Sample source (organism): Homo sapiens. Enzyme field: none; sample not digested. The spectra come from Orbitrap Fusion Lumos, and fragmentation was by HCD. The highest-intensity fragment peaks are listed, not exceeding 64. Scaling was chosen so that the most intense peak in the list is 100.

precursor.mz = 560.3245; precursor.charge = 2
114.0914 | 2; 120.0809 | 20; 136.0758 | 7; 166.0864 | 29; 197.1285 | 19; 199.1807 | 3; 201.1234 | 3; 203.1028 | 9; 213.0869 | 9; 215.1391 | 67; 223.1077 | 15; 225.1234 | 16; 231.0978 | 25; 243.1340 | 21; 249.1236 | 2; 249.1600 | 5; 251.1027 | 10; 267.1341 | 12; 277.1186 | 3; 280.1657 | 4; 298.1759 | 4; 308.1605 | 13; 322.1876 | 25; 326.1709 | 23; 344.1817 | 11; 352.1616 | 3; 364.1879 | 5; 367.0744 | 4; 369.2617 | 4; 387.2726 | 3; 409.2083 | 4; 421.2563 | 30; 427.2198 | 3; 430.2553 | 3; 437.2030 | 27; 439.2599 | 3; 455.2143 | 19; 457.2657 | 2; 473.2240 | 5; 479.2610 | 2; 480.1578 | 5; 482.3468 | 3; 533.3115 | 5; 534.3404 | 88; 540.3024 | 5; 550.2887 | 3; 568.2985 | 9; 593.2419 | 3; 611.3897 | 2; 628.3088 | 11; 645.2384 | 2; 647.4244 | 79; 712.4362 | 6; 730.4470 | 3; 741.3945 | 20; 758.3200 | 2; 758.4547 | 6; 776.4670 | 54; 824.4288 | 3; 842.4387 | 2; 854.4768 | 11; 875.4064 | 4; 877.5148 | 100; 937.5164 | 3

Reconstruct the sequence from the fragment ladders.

Neutral precursor mass: 1118.634 Da, from m/z 560.3245 at charge 2+.

y series, read from the C-terminus, beginning at water plus a proton (19.018):
y1 166.0864: +147.0686 = F
y2 322.1876: +156.1012 = R
y3 421.2563: +99.0687 = V
y4 534.3404: +113.0841 = L/I
y5 647.4244: +113.0840 = L/I
y6 776.4670: +129.0426 = E
y7 877.5148: +101.0478 = T
Mass difference, last y ion to MH+: 242.13 = perhaps E + L/I, or K + N (order unknown)

b ladder as read from the N-terminus, with a proton (1.007) as the base:
b2 243.1340: +242.1267 = perhaps E + L/I, or K + N (order unknown)
b3 344.1817: +101.0477 = T
b4 473.2240: +129.0423 = E

Putting the steps together: [242.1267 Da]TELLVRF. This is not a full sequence. Leu and Ile weigh the same, so both are written L.

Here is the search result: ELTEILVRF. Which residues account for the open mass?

- EL: calculated 242.127, observed 242.1267
Whole peptide: calculated 1118.634 Da, measured 1118.634.

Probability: 99%
Fragment matches:
ion	m/z
y(7)+	877.5148
y(4)+	534.3404
y(5)+	647.4244
a(2)+	215.1391
y(6)+	776.4670
y(3)+	421.2563
y(1)+	166.0864
internal TE	231.0978
y(2)+	322.1876
b(3)-H2O+	326.1709
b(2)+	243.1340
F immonium	120.0809
b(4)-H2O+	455.2143
b(2)-H2O+	225.1234
b(3)+	344.1817
b(5)-H2O+	568.2985
internal TE-CO	203.1028
internal TE-H2O	213.0869
y(6)-H2O+	758.4547
b(4)+	473.2240
internal LVR	369.2617
y(7)++	439.2599
internal ILVR	482.3468
y(7)-H2O++	430.2553
internal LTEI	457.2657